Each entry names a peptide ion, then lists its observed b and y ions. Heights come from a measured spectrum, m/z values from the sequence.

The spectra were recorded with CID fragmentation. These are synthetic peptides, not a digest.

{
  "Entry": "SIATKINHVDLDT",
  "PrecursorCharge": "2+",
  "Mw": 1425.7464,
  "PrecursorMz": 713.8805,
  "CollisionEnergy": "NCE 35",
  "masses": [201.123,235.092,272.160,348.177,350.169,364.719,373.208,407.190,433.248,463.203,482.782,501.303,540.296,562.272,578.304,596.838,613.822,614.387,654.351,670.364,699.331,728.430,813.374,865.489,926.458,964.557,1054.553,1079.584,1155.600,1192.668,1226.638,1307.695,1339.722],
  "heights": [7,13,20,9,1,1,26,2,23,14,63,17,259,26,45,138,200,200,999,11,64,32,66,95,68,162,35,66,31,13,50,2,1],
  "ann": ["b2","y2","b3","y3","y6²⁺","b7²⁺","b4","y7²⁺","b8²⁺","y4","b9²⁺","b5","b10²⁺","y5","y10²⁺","b11²⁺","y11²⁺","b6","b12²⁺","y12²⁺","y6","b7","y7","b8","y8","b9","y9","b10","y10","b11","y11","b12","y12"]
}

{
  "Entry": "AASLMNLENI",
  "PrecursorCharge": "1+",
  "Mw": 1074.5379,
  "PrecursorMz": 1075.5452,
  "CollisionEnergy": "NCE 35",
  "masses": [343.198,375.187,474.238,488.271,588.281,602.314,701.365,733.355,830.408,846.439,933.471,944.451,1004.508],
  "heights": [14,19,53,58,152,282,673,249,958,158,338,999,21],
  "ann": ["b4","y3","b5","y4","b6","y5","b7","y6","b8","y7","y8","b9","y9"]
}

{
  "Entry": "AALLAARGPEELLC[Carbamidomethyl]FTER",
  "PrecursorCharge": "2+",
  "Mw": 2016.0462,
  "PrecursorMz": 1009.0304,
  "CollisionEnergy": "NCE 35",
  "masses": [304.162,369.250,405.209,411.253,440.287,511.324,540.296,552.278,596.838,647.311,653.380,667.425,675.822,712.308,724.446,733.395,753.872,789.391,821.499,824.909,825.392,857.453,881.451,921.975,937.993,938.476,950.542,973.512,1067.519,1079.584,1192.668,1196.562,1293.614,1305.753,1350.636,1465.783,1506.737,1577.774,1612.852,1648.811,1713.899,1842.942],
  "heights": [8,30,23,7,49,50,32,89,27,23,20,361,9,121,112,17,54,62,35,88,125,27,90,38,60,453,463,106,441,465,167,25,354,375,999,136,18,1,102,3,52,362],
  "ann": ["y2","b4","y3","b9²⁺","b5","b6","b11²⁺","y4","b12²⁺","y10²⁺","b13²⁺","b7","y11²⁺","y5","b8","b14²⁺","y12²⁺","y13²⁺","b9","y14²⁺","y6","b16²⁺","y15²⁺","b17²⁺","y16²⁺","y7","b10","y17²⁺","y8","b11","b12","y9","y10","b13","y11","b14","y12","y13","b15","y14","b16","b17"]
}

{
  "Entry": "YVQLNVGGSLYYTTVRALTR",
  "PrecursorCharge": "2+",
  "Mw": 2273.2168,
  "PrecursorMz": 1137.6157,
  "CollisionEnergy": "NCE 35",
  "masses": [389.251,391.198,460.288,504.282,616.389,618.325,622.343,678.885,715.457,717.393,722.401,750.912,774.414,779.423,816.505,828.957,831.436,907.975,917.553,918.468,942.521,943.494,1000.036,1031.552,1080.616,1194.615,1243.679,1356.763,1357.679,1443.795,1458.726,1500.817,1557.838,1559.774,1656.907,1658.842,1770.950,1814.944,1884.034,1885.981,1999.065],
  "heights": [140,691,573,153,235,385,401,92,165,483,447,579,271,512,300,879,151,169,325,302,999,486,131,529,292,69,316,91,242,195,135,344,442,202,118,144,165,291,76,134,68],
  "ann": ["y3","b3","y4","b4","y5","b5","y10²⁺","y11²⁺","y6","b6","y12²⁺","y13²⁺","b7","y14²⁺","y7","y15²⁺","b8","b16²⁺","y8","b9","y17²⁺","b17²⁺","b18²⁺","b10","y9","b11","y10","y11","b12","y12","b13","y13","y14","b14","y15","b15","y16","b16","y17","b17","b18"]
}

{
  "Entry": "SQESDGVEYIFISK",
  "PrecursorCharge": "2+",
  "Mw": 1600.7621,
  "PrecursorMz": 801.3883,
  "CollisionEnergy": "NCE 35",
  "masses": [234.145,345.140,347.229,432.173,494.297,499.781,528.292,547.199,604.221,607.381,629.322,693.843,703.289,757.872,770.445,832.332,899.487,995.395,998.556,1055.577,1108.479,1170.604,1255.548,1257.636,1368.632,1386.679,1455.664],
  "heights": [109,169,147,65,825,17,12,182,108,270,9,79,325,74,400,112,999,135,286,653,532,301,167,599,413,721,43],
  "ann": ["y2","b3","y3","b4","y4","y8²⁺","y9²⁺","b5","b6","y5","y11²⁺","y12²⁺","b7","y13²⁺","y6","b8","y7","b9","y8","y9","b10","y10","b11","y11","b12","y12","b13"]
}

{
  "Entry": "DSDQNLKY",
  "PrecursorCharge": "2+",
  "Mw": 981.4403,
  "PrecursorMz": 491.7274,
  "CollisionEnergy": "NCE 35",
  "masses": [182.081,203.066,269.155,310.176,318.093,333.184,390.698,401.190,423.260,434.214,446.152,537.303,560.195,665.362,673.279,780.389,801.374,867.421],
  "heights": [754,156,4,757,56,8,86,137,141,77,104,212,100,169,999,396,668,5],
  "ann": ["y1","b2","y4²⁺","y2","b3","y5²⁺","y6²⁺","b7²⁺","y3","y7²⁺","b4","y4","b5","y5","b6","y6","b7","y7"]
}

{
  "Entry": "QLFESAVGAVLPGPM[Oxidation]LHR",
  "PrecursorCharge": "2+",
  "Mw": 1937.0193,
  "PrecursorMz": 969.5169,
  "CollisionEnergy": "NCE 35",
  "masses": [312.178,389.218,425.262,518.261,518.292,572.297,582.321,605.293,667.374,669.350,676.330,710.890,726.372,775.398,775.411,823.424,832.420,848.946,882.461,903.457,905.488,936.508,1002.525,1035.577,1106.614,1115.609,1163.635,1212.662,1262.704,1269.684,1333.741,1366.737,1420.773,1513.772,1549.816,1626.856,1696.884,1763.915,1809.968],
  "heights": [8,11,13,22,22,13,12,12,12,22,24,18,66,76,76,999,39,30,10,78,40,465,147,142,100,168,361,14,104,10,26,7,54,3,17,12,6,39,1],
  "ann": ["y2","b3","y3","b4","y9²⁺","y4","y11²⁺","b5","y13²⁺","y5","b6","y14²⁺","y6","b7","y15²⁺","y7","b8","y16²⁺","b17²⁺","b9","y17²⁺","y8","b10","y9","y10","b11","y11","b12","y12","b13","y13","b14","y14","b15","y15","b16","y16","b17","y17"]
}

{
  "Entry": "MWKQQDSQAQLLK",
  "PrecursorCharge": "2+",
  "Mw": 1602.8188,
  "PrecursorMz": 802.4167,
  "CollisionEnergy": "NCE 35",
  "masses": [260.197,318.127,373.281,394.237,409.187,446.222,452.703,501.340,515.780,552.251,572.377,574.281,579.809,616.280,643.857,672.822,700.435,702.339,729.364,736.896,787.467,817.366,902.494,904.398,1030.553,1032.457,1103.494,1158.611,1231.552,1286.706,1344.636,1457.721,1472.786],
  "heights": [32,124,78,4,3,71,2,59,7,11,102,220,17,26,999,85,43,72,84,211,539,233,272,27,356,74,69,573,88,116,71,78,9],
  "ann": ["y2","b2","y3","y7²⁺","b6²⁺","b3","b7²⁺","y4","y9²⁺","b9²⁺","y5","b4","y10²⁺","b10²⁺","y11²⁺","b11²⁺","y6","b5","b12²⁺","y12²⁺","y7","b6","y8","b7","y9","b8","b9","y10","b10","y11","b11","b12","y12"]
}

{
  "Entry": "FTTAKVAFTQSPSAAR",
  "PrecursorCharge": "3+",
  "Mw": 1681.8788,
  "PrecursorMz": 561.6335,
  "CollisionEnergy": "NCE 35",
  "masses": [159.100,175.119,246.156,249.123,251.143,275.155,294.659,317.193,324.689,350.171,358.688,360.208,404.225,409.212,421.208,433.742,482.746,484.266,501.278,518.265,548.295,567.799,588.310,591.811,631.846,640.338,648.372,667.365,683.854,716.369,717.889,719.372,719.409,754.891,768.412,817.416,866.477,964.485,967.525,1035.522,1095.583,1134.590,1182.615,1366.700],
  "heights": [2,20,14,155,217,7,94,41,6,41,84,12,99,103,28,28,171,102,999,69,428,10,605,408,44,28,32,93,32,156,888,253,253,36,79,35,128,9,113,5,64,1,53,1],
  "ann": ["y3²⁺","y1","y2","b2","y5²⁺","b5²⁺","y6²⁺","y3","b6²⁺","b3","y7²⁺","b7²⁺","y4","y8²⁺","b4","b8²⁺","y9²⁺","b9²⁺","y5","y10²⁺","b10²⁺","y11²⁺","y6","b11²⁺","y12²⁺","b12²⁺","b6","y13²⁺","b13²⁺","y7","y14²⁺","b14²⁺","b7","b15²⁺","y15²⁺","y8","b8","y9","b9","y10","b10","y11","b11","b13"]
}